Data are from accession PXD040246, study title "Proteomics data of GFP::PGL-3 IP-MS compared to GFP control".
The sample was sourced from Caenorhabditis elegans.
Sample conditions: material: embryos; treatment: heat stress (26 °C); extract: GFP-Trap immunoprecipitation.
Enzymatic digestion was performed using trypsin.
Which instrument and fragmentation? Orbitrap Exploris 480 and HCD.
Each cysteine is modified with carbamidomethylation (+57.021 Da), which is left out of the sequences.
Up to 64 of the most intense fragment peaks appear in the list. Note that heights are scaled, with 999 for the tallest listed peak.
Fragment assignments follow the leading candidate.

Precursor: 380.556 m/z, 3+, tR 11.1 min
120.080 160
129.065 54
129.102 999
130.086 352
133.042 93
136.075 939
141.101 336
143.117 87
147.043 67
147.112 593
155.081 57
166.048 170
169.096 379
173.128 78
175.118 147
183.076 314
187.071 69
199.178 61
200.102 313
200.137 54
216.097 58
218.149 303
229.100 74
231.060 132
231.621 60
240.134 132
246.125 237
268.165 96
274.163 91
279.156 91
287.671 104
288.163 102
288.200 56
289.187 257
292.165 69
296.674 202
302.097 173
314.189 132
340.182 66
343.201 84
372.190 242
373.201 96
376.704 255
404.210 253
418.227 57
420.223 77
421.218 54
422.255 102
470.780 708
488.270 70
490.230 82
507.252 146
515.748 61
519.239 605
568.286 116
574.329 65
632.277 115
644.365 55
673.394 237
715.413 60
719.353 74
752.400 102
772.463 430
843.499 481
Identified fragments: [(129.102, "y1-H2O"), (470.780, "y9^2"), (147.112, "y1"), (843.499, "y8"), (772.463, "y7"), (130.086, "y1-NH3"), (183.076, "b2-NH3"), (200.102, "b2"), (673.394, "y6"), (314.189, "y9^3"), (287.671, "y5^2"), (422.255, "y8^2"), (268.165, "int(PAV)"), (279.156, "y5-NH3^2"), (488.270, "b10-H2O^2"), (574.329, "y5"), (418.227, "y4")]
Peptide: AQPAVVRPSSK
P(correct): 0.99
Other candidates: none close
PTMs: none
Monoisotopic mass: 1138.6459 Da
Explained intensity: 42%
Backbone bonds with an ion: 7 of 10
Neutral mass: 1138.646 Da